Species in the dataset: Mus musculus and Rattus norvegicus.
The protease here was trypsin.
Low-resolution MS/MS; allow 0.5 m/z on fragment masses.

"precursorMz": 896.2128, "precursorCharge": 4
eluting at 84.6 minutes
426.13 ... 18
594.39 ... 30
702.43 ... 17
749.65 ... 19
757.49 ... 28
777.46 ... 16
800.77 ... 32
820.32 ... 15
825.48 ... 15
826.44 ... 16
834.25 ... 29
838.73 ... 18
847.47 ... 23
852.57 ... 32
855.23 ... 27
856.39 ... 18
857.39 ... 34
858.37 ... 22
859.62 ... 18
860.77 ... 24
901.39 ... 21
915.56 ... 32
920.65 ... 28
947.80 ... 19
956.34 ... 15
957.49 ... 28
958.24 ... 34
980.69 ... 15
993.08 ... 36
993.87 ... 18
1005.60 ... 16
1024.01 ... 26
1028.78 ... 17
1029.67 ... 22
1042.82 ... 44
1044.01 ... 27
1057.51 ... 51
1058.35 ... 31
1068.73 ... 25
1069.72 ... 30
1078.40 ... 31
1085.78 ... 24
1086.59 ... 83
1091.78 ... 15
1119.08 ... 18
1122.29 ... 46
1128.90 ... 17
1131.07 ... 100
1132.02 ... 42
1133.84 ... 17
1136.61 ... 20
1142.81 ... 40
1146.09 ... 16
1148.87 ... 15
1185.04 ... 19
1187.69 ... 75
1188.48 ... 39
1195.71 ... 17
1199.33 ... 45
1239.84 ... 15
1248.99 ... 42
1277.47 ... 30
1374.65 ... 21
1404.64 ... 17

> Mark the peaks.
y5 at 594.39; y6 +Y at 757.49; y8 +GT at 915.56; y9 +N at 1029.67; y10 +G at 1086.59; y22 2+ at 1185.04; b10 at 1057.51; b15 2+ at 777.46; b16 2+ +I at 834.25; b19 2+ +FEL at 1028.78; b20 2+ +V at 1078.40; b21 2+ +E at 1142.81; b22 2+ +L at 1199.33; b23 2+ +V at 1248.99; b24 2+ +G at 1277.47; b11-H2O at 1195.71; b21-H2O 2+ at 1133.84; b23-H2O 2+ at 1239.84; b10 isotope at 1058.35

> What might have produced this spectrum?
SLDEIDLSALRDPAGIFELVELVGNGTYGQVYK
Certainty: secure

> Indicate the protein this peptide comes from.
Traf2 and NCK-interacting protein kinase (Tnik, P83510, Mus musculus), residues 9 to 41 (not unique: other genes encoding it, 1).